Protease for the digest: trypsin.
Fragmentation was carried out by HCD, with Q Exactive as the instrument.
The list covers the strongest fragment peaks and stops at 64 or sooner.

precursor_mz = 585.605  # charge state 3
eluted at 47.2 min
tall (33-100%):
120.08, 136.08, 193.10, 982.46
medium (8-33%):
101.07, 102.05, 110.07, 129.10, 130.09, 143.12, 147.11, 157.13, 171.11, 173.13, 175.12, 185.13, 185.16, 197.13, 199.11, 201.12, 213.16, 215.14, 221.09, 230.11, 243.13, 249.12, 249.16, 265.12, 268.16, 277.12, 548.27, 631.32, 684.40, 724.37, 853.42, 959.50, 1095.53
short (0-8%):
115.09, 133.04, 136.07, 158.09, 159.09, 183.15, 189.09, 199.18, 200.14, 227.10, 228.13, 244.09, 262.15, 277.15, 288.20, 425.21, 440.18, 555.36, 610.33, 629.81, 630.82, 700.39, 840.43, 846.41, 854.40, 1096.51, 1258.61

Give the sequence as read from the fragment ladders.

The neutral mass calculated from the precursor m/z 585.605 and charge 3+ is 1753.793 Da.

y series, C-terminal end first, starting from the mass of water plus a proton (19.018):
y1 175.12: +156.10 = R
y2 262.15: +87.03 = S
y3 425.21: +163.06 = Y
y4 610.33: +185.12 = K(+57.02)
y5 724.37: +114.04 = N
y6 853.42: +129.05 = E
y7 982.46: +129.04 = E
y8 1095.53: +113.07 = L/I
y9 1258.61: +163.08 = Y
Delta mass, final y ion to intact peptide (MH+): 496.19 = an unassigned stretch

From these steps alone: <496.19>YLEENK[Carbamidomethyl]YSR. L is written for L/I.

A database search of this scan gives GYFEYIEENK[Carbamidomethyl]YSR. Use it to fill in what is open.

496.19 = GYFE (calculated 496.196)
Peptide mass: 1753.795 Da (calculated).

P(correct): 90%
Explained peaks:
immonium E 102.05
immonium F 120.08
immonium Y 136.08
y1-NH3 158.09
y1 175.12
a2 193.10
IE-CO internal 215.14
b2 221.09
IE internal 243.13
EN internal 244.09
FE-CO internal 249.12
y2 262.15
FE internal 277.12
y3 425.21
YFE internal 440.18
y8^2+ 548.27
y4 610.33
y9^2+ 629.81
y5 724.37
y6 853.42
y7 982.46
y8 1095.53
y9 1258.61